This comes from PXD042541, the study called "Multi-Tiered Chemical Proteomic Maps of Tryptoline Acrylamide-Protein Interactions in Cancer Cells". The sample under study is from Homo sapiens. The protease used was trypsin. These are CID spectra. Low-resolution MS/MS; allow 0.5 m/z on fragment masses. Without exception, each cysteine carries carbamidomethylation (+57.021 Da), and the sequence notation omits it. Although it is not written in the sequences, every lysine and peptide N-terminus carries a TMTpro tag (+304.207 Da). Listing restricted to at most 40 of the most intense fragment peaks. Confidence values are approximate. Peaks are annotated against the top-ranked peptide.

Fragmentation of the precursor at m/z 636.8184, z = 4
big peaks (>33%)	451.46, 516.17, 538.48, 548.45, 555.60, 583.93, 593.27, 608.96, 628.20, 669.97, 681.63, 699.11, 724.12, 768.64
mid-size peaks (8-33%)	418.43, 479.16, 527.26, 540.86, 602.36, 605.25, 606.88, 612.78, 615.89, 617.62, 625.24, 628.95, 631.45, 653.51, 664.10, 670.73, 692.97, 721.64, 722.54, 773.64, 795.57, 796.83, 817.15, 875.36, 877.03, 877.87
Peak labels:
451.46  y1+
538.48  y2+
653.51  y3+
768.64  y4+
773.64  y11++
516.17  y11+++
608.96  y13+++
418.43  b1+
721.64  b4+
606.88  b8++
724.12  b10++
555.60  b12+++
593.27  b13+++
669.97  b15+++
699.11  b16+++
722.54  b4+ iso1
Leading candidate: LGMDYDGRPHCGLDDSK
Estimated confidence: 99%
Elemental formula: C95[13C]14H172N26[15N]4O35S2
Precursor error: +2.0 ppm
Explained intensity: 56%
Bond coverage: 10 of 16
Protein match: 3'-5' exoribonuclease 1 (ERI1, Q8IV48)
Protein's organism: Homo sapiens